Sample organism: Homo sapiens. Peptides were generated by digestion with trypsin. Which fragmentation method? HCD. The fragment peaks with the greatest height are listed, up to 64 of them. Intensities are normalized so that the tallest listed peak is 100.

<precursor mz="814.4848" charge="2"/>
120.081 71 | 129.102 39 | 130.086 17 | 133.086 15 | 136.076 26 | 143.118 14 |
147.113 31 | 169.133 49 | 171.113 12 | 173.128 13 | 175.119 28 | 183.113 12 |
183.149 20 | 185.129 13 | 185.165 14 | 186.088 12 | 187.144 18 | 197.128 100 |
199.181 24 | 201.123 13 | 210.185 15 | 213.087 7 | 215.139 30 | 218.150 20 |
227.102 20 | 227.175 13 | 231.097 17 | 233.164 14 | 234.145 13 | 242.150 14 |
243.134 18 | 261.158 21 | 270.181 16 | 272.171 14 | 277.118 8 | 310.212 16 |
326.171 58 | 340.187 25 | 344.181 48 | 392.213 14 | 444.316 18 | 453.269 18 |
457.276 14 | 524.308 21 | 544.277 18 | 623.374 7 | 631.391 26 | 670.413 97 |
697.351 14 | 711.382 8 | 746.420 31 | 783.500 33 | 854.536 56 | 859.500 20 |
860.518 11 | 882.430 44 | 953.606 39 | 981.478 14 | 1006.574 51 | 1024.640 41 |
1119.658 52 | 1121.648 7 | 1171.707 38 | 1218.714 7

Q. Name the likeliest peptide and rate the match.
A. ITELFAVALPQ[Deamidated]LLAK 0.99

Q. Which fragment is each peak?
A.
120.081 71 immonium F | 129.102 39 y1-H2O+ | 130.086 17 y1-NH3+ | 133.086 15 n/a | 136.076 26 n/a | 143.118 14 internal AV-CO |
147.113 31 y1+ | 169.133 49 n/a | 171.113 12 internal AV | 173.128 13 n/a | 175.119 28 n/a | 183.113 12 n/a |
183.149 20 n/a | 185.129 13 internal AL | 185.165 14 n/a | 186.088 12 n/a | 187.144 18 a2+ | 197.128 100 b2-H2O+ |
199.181 24 internal LL-CO | 201.123 13 y2-NH3+ | 210.185 15 n/a | 213.087 7 internal TE-H2O | 215.139 30 b2+ | 218.150 20 y2+ |
227.102 20 internal PQ[Deamidated] | 227.175 13 internal LL | 231.097 17 internal TE | 233.164 14 internal LF-CO | 234.145 13 n/a | 242.150 14 internal AVA |
243.134 18 internal EL | 261.158 21 internal LF | 270.181 16 n/a | 272.171 14 n/a | 277.118 8 n/a | 310.212 16 n/a |
326.171 58 b3-H2O+ | 340.187 25 internal LPQ[Deamidated] | 344.181 48 b3+ | 392.213 14 n/a | 444.316 18 y4+ | 453.269 18 internal LPQ[Deamidated]L |
457.276 14 n/a | 524.308 21 internal PQ[Deamidated]LLA | 544.277 18 n/a | 623.374 7 n/a | 631.391 26 n/a | 670.413 97 y6+ |
697.351 14 n/a | 711.382 8 n/a | 746.420 31 n/a | 783.500 33 y7+ | 854.536 56 y8+ | 859.500 20 n/a |
860.518 11 n/a | 882.430 44 n/a | 953.606 39 y9+ | 981.478 14 n/a | 1006.574 51 n/a | 1024.640 41 y10+ |
1119.658 52 n/a | 1121.648 7 n/a | 1171.707 38 y11+ | 1218.714 7 n/a

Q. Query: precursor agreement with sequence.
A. The theoretical value, m/z 814.4871, yields a relative error of -2.8 ppm.

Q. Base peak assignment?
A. The signal at m/z 197.128 is annotated b2-H2O+: the first 2 residues (IT), charge 1+ after loss of water.

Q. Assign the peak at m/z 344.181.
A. m/z 344.181 represents b3+, namely the first 3 residues (ITE), charge 1+.